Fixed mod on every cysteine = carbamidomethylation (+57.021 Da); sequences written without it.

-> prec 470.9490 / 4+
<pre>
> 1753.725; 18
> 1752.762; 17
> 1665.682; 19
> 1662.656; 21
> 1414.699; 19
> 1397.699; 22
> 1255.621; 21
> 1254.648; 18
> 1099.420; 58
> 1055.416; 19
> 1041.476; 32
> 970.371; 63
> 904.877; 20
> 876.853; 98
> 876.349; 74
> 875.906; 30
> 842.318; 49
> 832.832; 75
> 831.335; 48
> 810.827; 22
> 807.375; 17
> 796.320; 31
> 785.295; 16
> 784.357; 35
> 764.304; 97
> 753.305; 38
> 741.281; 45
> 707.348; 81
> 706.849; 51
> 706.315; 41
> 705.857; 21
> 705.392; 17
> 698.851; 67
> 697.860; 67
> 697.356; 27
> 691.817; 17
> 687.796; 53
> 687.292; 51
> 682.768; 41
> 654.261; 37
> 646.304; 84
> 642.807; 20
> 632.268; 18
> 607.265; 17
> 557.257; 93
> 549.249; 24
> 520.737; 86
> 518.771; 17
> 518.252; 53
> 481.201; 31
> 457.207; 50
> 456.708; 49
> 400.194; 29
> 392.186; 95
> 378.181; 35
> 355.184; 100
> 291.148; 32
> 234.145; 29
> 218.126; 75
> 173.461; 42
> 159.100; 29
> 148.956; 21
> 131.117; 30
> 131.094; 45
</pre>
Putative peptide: LCSM[Oxidation]EMGQEHQYHSK, probability 70%; or LCSMEM[Oxidation]GQEHQYHSK, probability 30%
Species: Mus musculus
Neutral mass: 1879.767 Da
Annotation (top candidate):
355.184  z3
876.853  c14++ 13C
764.304  c12++
392.186  z6++
520.737  z8++
646.304  z5
832.832  c13++
218.126  z2
876.349  c14++
970.371  c8
1099.420  c9
518.252  z4
457.207  z7++ 13C
456.708  z7++
842.318  c7
131.094  z1
682.768  c11++
654.261  c5
378.181  c3
291.148  c2
1041.476  z8+H
796.320  z13++
131.117  c1
234.145  y2
549.249  z9++
785.295  c6

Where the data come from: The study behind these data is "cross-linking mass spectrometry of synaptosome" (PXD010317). The material is from Mus musculus. Experimental condition: run type: fraction series; strain: C57BL/6; material: hippocampus; extract: synaptosome fraction; treatment: DSSO cross-linking; fraction: SCX fraction 19. Digestion enzyme: trypsin. Instrument: LTQ Orbitrap Elite; fragmentation: ETD.